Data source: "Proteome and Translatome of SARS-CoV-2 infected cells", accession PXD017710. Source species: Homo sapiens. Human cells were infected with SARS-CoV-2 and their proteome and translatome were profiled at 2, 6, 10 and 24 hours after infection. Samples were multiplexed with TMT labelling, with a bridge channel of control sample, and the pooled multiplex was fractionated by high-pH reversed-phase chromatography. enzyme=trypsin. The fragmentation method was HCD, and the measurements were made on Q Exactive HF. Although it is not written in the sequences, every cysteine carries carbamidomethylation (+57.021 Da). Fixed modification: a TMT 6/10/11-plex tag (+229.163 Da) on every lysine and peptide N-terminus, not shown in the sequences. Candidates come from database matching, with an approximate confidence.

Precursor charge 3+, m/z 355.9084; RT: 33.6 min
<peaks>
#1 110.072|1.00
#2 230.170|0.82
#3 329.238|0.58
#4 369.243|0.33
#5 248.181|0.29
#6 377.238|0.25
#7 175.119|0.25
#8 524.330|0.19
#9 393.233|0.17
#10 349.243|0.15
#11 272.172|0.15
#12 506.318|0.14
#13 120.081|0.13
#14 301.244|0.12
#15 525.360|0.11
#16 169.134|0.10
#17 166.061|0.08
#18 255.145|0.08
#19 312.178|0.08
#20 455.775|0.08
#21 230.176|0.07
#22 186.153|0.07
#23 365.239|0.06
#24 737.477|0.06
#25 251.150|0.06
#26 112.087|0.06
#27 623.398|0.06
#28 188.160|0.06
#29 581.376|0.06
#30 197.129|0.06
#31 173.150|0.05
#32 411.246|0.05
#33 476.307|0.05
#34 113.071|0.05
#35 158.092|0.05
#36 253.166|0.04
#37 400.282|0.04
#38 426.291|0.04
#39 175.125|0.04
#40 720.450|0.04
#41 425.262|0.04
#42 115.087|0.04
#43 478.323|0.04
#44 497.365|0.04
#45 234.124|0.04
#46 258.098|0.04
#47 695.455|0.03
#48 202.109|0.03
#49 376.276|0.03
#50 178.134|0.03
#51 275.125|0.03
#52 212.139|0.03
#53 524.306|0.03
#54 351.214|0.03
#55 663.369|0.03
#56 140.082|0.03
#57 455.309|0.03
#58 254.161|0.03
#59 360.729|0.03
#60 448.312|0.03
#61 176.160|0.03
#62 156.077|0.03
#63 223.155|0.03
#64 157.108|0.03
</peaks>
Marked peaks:
ion	m/z
y1	175.119
y2	272.172
y6	737.477
y6++	369.243
b1	329.238
b2	426.291
b3	525.360
y1-H2O	157.108
y1-NH3	158.092
y2-H2O	254.161
y2-NH3	255.145
y3-NH3	411.246
y4-NH3	524.330
y5-NH3	623.398
y6-NH3	720.450
y6-NH3++	360.729
a1	301.244
a3	497.365
immonium R-NH3	112.087
whole tag	230.170
Possible sequences:
1. VPVIRPR	99%
Chemical formula: C46[13C]4H89N14[15N]O10 | Calculated monoisotopic mass: 1064.7021 Da | Error: +1.2 ppm | Bonds covered: 5 of 6 | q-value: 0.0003 | Protein match: cGMP-inhibited 3',5'-cyclic phosphodiesterase 3B (PDE3B, Q13370) | Protein positions: 286-292 | Species: Homo sapiens